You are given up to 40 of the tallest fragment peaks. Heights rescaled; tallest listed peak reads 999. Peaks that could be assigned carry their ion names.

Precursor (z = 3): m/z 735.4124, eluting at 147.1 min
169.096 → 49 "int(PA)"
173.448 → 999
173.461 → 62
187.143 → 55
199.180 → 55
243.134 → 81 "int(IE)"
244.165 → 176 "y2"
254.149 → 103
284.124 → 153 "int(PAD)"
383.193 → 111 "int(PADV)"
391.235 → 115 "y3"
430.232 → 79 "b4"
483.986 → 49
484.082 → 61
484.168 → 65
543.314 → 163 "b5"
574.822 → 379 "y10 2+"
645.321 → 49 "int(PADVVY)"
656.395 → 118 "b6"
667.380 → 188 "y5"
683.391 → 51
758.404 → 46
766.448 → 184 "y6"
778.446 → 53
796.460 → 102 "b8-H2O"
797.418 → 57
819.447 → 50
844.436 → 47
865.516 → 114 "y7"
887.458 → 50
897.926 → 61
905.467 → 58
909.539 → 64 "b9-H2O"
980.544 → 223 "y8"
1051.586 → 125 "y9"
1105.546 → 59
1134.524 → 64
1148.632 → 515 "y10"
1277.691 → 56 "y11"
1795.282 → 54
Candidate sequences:
  LSTQLIGTIEPADVVYIFPK, very strong
Theoretical neutral mass: 2203.2140 Da
Mass error: +0.6 ppm
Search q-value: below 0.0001
Taxon: [Clostridium] asparagiforme
Precursor neutral mass: 2203.215 Da
Order not fixed by the main ion series: L1-Q4, G7-I9, Y16-I17, P19-K20

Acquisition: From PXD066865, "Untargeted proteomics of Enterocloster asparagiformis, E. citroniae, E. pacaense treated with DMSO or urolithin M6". The peptides result from digestion with trypsin. MS instrument: Orbitrap Fusion.